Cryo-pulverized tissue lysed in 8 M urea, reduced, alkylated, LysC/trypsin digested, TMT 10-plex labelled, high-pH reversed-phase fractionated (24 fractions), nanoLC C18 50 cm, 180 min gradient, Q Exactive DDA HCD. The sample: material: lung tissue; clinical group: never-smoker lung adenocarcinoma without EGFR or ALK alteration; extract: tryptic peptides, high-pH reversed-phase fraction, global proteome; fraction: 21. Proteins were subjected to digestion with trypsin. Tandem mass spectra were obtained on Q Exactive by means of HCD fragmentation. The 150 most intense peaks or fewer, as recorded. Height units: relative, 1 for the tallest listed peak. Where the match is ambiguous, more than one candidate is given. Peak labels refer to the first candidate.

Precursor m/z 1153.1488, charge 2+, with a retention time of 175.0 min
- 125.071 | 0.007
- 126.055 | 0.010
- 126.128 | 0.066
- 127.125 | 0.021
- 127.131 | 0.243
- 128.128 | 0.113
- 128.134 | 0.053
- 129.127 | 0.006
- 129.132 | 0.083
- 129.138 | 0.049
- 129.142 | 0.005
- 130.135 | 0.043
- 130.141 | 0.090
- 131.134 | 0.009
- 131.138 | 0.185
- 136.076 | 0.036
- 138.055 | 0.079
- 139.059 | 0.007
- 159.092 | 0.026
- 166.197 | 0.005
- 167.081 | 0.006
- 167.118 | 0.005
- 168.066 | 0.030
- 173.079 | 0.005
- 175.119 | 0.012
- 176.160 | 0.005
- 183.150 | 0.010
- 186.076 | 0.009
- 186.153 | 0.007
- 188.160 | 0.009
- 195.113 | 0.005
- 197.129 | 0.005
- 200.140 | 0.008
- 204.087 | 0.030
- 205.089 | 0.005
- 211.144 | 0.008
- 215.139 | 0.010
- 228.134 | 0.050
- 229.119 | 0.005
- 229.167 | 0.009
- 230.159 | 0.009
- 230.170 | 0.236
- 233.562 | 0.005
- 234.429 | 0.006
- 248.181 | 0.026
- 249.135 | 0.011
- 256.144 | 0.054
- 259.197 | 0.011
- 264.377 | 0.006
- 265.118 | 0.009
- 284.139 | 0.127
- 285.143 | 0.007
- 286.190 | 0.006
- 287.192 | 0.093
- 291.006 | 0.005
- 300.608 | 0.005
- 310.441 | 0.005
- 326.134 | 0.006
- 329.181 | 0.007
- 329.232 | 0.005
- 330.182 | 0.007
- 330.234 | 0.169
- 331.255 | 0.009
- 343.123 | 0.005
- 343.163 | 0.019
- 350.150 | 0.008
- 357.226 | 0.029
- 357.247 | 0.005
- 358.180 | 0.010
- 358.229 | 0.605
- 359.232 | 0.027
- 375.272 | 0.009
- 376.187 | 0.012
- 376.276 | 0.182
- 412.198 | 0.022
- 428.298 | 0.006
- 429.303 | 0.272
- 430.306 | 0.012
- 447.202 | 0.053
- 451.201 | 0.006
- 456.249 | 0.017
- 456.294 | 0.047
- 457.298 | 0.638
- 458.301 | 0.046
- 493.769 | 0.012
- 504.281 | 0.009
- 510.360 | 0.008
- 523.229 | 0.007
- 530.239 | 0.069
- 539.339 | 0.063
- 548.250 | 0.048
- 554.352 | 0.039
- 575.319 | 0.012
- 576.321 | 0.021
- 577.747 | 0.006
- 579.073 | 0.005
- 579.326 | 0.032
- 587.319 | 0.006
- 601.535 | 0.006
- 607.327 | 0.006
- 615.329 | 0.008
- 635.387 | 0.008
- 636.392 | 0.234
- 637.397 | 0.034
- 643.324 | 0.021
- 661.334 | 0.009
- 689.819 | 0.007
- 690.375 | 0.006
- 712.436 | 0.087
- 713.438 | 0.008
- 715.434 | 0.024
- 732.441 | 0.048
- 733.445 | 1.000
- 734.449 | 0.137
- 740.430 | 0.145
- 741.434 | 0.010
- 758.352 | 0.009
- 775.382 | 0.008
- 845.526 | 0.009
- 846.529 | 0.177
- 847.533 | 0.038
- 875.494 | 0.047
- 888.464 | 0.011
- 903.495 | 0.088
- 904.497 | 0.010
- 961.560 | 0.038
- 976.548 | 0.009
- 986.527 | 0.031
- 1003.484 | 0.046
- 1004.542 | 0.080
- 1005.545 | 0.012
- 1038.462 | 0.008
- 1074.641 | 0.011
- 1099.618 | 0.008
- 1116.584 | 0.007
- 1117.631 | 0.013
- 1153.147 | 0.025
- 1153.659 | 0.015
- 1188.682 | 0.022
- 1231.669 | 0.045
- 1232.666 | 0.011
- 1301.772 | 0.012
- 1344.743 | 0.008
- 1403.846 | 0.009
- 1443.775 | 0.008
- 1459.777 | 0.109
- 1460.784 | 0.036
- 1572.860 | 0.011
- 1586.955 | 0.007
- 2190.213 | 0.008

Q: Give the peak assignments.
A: y4 733.445, b3 457.298, b2 358.229, a3 429.303, reporter ion 127.131, whole tag 230.170, y3 636.392, reporter ion 131.138, y1 376.276, y5 846.529, a2 330.234, b5 740.430, y4 M+1 734.449, PW internal 284.139, reporter ion 128.128, b11 1459.777, b1 287.192, reporter ion 130.141, b6 903.495, a5 712.436, reporter ion 129.132, b7 1004.542, reporter ion 126.128, y2 539.339, PW-CO internal 256.144, reporter ion 128.134, PWY internal 447.202, IN internal 228.134, reporter ion 129.138, PWYT internal 548.250, a6 875.494, b3 M+1 458.301, b9 1231.669, reporter ion 130.135, b4 554.352, y6 961.560, y5 M+1 847.533, immonium Y 136.076, b11 M+1 1460.784, y3 M+1 637.397, b7-H2O 986.527, b2 M+1 359.232, immonium W 159.092, y4-H2O 715.434, y8 1188.682, reporter ion 127.125, NLD internal 343.163, INLD internal 456.249, b8 1117.631, a3 M+1 430.306, y9 1301.772, b7 M+1 1005.545, b12 1572.860, y7 1074.641, a1 259.197, b9 M+1 1232.666, LP-CO internal 183.150, TI internal 215.139, b6 M+1 904.497, b5 M+1 741.434, PWYTI internal 661.334, YT internal 265.118, reporter ion 131.134, a7 976.548, PWYTIN internal 775.382, b10 1344.743, a5 M+1 713.438, LP internal 211.144, WY internal 350.150, b8-H2O 1099.618, IN-CO internal 200.140, TIN internal 329.181, PW internal M+1 285.143, WYT internal 451.201, reporter ion 129.127, LD internal 229.119, VP internal 197.129, PP internal 195.113, PP-CO internal 167.118, reporter ion 129.142

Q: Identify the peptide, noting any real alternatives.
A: [TMT6plex]-GAVPWYTINLDLPPYK[TMT6plex], secure, 99%